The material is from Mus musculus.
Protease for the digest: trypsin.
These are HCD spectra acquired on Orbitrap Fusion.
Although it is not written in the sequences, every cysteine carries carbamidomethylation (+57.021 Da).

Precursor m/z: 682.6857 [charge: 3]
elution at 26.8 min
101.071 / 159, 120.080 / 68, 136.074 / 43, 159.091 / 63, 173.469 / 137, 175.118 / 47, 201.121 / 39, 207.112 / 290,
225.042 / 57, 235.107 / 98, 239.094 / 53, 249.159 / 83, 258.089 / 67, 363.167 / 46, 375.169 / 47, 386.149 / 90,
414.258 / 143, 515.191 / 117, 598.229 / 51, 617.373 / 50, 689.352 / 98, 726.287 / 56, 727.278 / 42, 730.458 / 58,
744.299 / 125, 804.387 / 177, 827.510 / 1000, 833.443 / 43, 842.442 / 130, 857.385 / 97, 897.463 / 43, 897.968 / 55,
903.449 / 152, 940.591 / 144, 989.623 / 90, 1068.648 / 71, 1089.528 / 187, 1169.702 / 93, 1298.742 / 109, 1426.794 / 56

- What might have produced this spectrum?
  SFQPCQETQIPLK(gg)LSR
Chance of being right: 99%

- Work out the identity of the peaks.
  175.118 y1 | 617.373 y4 | 730.458 y5 | 827.510 y6 | 414.258 y6++ | 940.591 y7 | 1068.648 y8 | 1169.702 y9 | 1298.742 y10 | 1426.794 y11 | 842.442 y13++ | 235.107 b2 | 363.167 b3 | 833.443 y13-H2O++ | 897.463 y14-H2O++ | 897.968 y14-NH3++ | 207.112 a2 | 201.121 int LS | 258.089 int PC | 386.149 int QPC | 515.191 int PCQE | 744.299 int PCQETQ | 101.071 immonium Q | 120.080 immonium F

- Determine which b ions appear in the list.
  b2 and b3.

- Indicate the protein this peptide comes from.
  Cytochrome P450 3A41 (Cyp3a41a, Q9JMA7), residues 465 to 480; the same sequence is also encoded elsewhere (other genes: 1).

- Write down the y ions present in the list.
  y1, y4, y5, y6, y7, y8, y9, y10, y11 and y13.

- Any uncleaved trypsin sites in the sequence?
  No, none.